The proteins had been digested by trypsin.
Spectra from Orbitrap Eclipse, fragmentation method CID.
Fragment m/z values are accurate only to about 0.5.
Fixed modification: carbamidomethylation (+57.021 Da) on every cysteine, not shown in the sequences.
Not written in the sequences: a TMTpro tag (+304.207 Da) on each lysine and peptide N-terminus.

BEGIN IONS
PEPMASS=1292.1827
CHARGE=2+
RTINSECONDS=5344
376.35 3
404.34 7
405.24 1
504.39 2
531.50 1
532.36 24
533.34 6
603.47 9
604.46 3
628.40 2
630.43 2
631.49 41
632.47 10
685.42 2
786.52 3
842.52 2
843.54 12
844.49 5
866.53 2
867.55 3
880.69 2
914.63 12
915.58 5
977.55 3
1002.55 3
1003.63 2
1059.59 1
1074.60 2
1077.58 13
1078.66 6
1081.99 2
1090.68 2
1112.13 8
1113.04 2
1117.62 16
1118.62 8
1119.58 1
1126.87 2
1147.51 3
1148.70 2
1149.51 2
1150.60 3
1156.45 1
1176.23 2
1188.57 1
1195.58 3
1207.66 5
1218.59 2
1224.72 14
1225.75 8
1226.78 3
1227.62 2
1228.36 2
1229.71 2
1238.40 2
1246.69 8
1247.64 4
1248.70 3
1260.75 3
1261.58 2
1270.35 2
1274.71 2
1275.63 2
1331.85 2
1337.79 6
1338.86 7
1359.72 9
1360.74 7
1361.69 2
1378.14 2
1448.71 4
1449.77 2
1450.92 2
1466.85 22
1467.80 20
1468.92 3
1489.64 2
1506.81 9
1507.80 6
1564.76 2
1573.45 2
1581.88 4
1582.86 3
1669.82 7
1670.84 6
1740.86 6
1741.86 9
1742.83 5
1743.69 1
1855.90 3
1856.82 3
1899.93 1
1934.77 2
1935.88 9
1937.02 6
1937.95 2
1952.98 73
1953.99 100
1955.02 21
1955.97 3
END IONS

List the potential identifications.
- VQVPNCDEIFYAGTGNLLLR (0.99)

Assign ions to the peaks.
y_17+i	1953.99
y_17	1952.98
b_3	631.49
b_2	532.36
y_13	1466.85
y_13+i	1467.80
b_7	1117.62
y_11	1224.72
y_10	1077.58
y_9	914.63
y_8	843.54
b_3+i	632.47
a_3	603.47
y_15	1741.86
y_17-NH3	1935.88
b_9	1359.72
b_10	1506.81
y_11+i	1225.75
b_8	1246.69
b_7+i	1118.62
b_11	1669.82
b_9+i	1360.74
b_1	404.34
b_11+i	1670.84
b_10+i	1507.80
y_17-NH3+i	1937.02
b_12	1740.86
b_2+i	533.34
y_10+i	1078.66
y_12	1337.79
y_11-NH3	1207.66
y_15+i	1742.83
y_9+i	915.58
y_8+i	844.49
b_8+i	1247.64
y_14	1581.88
b_15	1955.97
a_1	376.35
y_16+i	1856.82
b_6	1002.55
y_16	1855.90
y_7	786.52
y_14+i	1582.86
y_19^2	1090.68
y_6	685.42
y_14-NH3	1564.76
b_6+i	1003.63
a_2	504.39
b_5	842.52
b_1+i	405.24

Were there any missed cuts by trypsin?
Missed cleavages: none.

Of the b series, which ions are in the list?
b1, b2, b3, b5, b6, b7, b8, b9, b10, b11, b12 and b15.

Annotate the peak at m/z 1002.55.
The ion b_6 gives the peak at m/z 1002.55; it corresponds to the first 6 residues (VQVPNC), charge 1+.

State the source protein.
Coatomer subunit alpha (COPA, P53621), residues 448 to 467.